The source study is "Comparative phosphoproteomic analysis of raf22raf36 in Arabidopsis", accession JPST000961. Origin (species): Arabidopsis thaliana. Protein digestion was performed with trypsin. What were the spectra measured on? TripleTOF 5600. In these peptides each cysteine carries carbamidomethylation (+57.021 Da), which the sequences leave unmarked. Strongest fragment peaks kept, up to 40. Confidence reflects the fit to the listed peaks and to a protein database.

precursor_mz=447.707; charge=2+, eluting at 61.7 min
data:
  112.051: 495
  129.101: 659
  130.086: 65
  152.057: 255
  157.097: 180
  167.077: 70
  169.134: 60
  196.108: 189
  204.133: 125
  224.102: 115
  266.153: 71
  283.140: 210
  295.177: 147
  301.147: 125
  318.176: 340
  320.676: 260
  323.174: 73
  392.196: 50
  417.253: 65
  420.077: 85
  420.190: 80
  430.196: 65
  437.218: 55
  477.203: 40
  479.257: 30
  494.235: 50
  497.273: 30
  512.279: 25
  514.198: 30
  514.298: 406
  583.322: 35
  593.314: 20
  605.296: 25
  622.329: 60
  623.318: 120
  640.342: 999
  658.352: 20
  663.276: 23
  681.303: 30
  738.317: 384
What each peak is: 204.133 = y2 +GK; 318.176 = y3 +N; 514.298 = y5 +PV; 681.303 = y6 +S[Phospho]; 738.317 = y7 +G; 157.097 = b2 +GV; 130.086 = y1-NH3; 301.147 = y3-NH3; 497.273 = y5-NH3; 583.322 = y6-H3PO4; 663.276 = y6-H2O; 640.342 = y7-H3PO4; 320.676 = y7-H3PO4^2+; 196.108 = b3-H2O; 283.140 = b4-H3PO4; 479.257 = b6-H3PO4; 129.101 = a2
Sequence: GVGS[Phospho]PVNGK
Estimated confidence: almost certain
Mods: phosphorylation on S4
Calculated monoisotopic mass: 893.4008 Da
Backbone bonds with an ion: 5 of 8
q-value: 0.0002
Order not shown by the fragments: G1-V2, P5-V6, G8-K9